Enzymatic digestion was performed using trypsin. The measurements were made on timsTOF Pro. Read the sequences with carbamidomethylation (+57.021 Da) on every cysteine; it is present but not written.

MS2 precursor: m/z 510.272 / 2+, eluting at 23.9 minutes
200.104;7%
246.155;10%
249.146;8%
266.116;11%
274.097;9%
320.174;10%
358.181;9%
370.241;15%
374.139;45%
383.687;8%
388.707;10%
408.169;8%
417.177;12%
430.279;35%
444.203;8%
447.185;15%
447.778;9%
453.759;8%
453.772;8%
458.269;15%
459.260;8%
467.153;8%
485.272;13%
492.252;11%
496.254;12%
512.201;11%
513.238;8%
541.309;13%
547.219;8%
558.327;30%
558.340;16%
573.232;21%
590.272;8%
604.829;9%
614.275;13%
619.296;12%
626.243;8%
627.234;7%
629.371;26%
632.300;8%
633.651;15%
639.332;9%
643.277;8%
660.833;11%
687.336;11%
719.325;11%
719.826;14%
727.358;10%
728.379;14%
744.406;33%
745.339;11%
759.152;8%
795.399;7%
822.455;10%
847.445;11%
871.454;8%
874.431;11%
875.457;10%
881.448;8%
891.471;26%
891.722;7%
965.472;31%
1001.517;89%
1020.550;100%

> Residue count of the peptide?
Number of residues: 9.

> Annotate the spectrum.
- y2, 246.16
- b3-NH3, 374.14
- y4, 430.28
- y5-NH3, 541.31
- y5, 558.34
- b5-NH3, 573.23
- y6, 629.37
- b6-H2O, 643.28
- y7, 744.41
- y8-NH3, 874.43
- y8, 891.47

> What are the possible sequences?
QFDAQAIAR [90%]

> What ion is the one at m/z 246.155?
m/z 246.155 is assigned as y2, that is, the last 2 residues (AR), charge 1+.

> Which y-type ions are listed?
y2, y4, y5, y6, y7 and y8.